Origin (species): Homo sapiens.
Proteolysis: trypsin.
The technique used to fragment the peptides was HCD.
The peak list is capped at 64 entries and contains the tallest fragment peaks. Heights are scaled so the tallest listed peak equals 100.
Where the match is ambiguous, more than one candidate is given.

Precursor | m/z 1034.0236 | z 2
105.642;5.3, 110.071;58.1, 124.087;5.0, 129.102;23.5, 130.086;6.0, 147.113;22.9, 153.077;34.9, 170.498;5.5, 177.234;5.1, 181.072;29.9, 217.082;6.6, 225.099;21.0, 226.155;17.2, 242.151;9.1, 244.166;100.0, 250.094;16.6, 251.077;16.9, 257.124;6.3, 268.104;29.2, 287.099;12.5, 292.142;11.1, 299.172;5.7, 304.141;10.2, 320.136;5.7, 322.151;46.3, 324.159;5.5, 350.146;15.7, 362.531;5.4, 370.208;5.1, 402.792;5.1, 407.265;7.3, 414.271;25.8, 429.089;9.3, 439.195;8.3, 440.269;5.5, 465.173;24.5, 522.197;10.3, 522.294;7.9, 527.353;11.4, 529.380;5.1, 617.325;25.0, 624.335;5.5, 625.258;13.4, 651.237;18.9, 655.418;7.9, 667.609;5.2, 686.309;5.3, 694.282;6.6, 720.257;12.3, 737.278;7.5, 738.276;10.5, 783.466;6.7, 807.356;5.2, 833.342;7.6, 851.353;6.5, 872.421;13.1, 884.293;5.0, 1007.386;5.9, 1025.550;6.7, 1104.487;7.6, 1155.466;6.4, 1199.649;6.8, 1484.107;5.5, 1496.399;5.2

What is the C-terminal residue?
Lysine, symbol K.

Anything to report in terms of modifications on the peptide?
Yes, it is modified: carbamylation on the N-terminus.

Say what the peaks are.
110.071 is H immonium | 129.102 is y1-H2O | 130.086 is y1-NH3 | 147.113 is y1 | 153.077 is a1 | 181.072 is b1 | 217.082 is int(ES) | 226.155 is y2-H2O | 242.151 is int(LQ) | 244.166 is y2 | 250.094 is b2-H2O | 257.124 is int(QQ) | 268.104 is b2 | 299.172 is int(QLG) | 370.208 is int(LQQ) | 414.271 is y4 | 527.353 is y5 | 655.418 is y6 | 737.278 is b7-H2O | 783.466 is y7

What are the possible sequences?
(+43.01)-HSVDGESLSSELQQLGLPK (prob. 99%)

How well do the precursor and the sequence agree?
We calculate m/z 1034.0213, so the error is +2.2 ppm.

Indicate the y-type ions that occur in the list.
y1, y2, y4, y5, y6 and y7.

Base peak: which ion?
The peak at m/z 244.166 is the ion y2, which here means the last 2 residues (PK), charge 1+.

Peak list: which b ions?
b1 and b2.